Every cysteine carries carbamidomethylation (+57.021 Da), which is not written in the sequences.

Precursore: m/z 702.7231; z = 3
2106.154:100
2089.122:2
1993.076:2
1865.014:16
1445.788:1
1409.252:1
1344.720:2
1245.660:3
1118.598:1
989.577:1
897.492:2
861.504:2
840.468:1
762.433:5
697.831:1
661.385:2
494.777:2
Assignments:
| m/z | ion |
|---|---|
| 661.385 | y6 |
| 762.433 | y7 +T |
| 861.504 | y8 +V |
| 989.577 | y10 +GA |
| 1118.598 | y11 +E |
| 840.468 | y15++ |
| 897.492 | y16++ +N |
| 1865.014 | y17 +A |
| 1993.076 | y18 +Q |
| 494.777 | b8++ |
| 1245.660 | b11 +EGA |
| 1344.720 | b12 +V |
| 1445.788 | b13 +T |
| 2106.154 | parent |
Peptide candidates:
* LQANPHLK[+86.0368]EGAVTSVNLTK, probability 85%
* something unlisted, probability 15%
Elemental formula: C92H156N26O30 | Calculated monoisotopic mass: 2105.1481 Da | Intensity explained: 97% | Bonds covered: 9 of 18 | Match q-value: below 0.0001 | Source protein: Aminoacylase-1 (Acy1, Q99JW2) | Residues: 237-255 | Protein's organism: Mus musculus | Measured neutral mass: 2105.147 Da | Stretches of unproven order: P5-K8, G10-A11, S14-K19

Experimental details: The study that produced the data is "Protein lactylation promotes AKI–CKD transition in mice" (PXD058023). organism=Mus musculus. Sample details: material: kidney. The protein sample was treated with trypsin for digestion. The peptides were measured on timsTOF Pro. Multiply charged fragments may be listed at their singly charged m/z, since the data were charge-deconvoluted.